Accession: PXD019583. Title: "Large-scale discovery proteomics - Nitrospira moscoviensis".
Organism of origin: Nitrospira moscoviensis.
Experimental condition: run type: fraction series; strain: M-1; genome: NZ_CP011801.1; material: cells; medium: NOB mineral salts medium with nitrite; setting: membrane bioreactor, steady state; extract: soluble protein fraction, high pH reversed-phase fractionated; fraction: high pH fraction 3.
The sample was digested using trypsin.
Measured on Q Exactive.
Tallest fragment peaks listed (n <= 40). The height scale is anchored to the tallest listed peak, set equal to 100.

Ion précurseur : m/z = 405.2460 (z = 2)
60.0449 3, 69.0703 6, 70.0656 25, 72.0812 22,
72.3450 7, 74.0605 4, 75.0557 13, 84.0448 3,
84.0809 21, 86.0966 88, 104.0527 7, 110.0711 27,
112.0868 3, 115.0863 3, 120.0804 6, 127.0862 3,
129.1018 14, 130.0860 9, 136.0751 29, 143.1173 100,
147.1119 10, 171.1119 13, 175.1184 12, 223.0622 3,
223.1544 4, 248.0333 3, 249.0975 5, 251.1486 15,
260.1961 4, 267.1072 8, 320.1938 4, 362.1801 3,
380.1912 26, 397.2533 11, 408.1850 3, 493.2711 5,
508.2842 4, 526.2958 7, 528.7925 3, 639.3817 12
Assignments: 147.1119 y1 | 260.1961 y2 | 397.2533 y3 | 526.2958 y4 | 639.3817 y5 | 320.1938 y5^2 | 171.1119 b2 | 129.1018 y1-H2O | 130.0860 y1-NH3 | 508.2842 y4-H2O | 143.1173 a2 | 223.1544 int HL-CO | 249.0975 int EH-H2O | 251.1486 int HL | 267.1072 int EH | 362.1801 int IEH-H2O | 380.1912 int IEH | 493.2711 int IIEH | 84.0448 immonium E-H2O | 84.0809 immonium K-NH3 | 86.0966 immonium L/I | 110.0711 immonium H
Putative IDs:
  GIIEHLK, 0.98
PTMs: none; Formula: C37H64N10O10; Share of listed intensity explained: 72%; Bonds covered: 5 of 6; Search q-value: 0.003; Protein match: S-adenosylmethionine synthase (metK, A0A0K2G880); Species: Nitrospira moscoviensis; Precursor neutral mass: 808.477 Da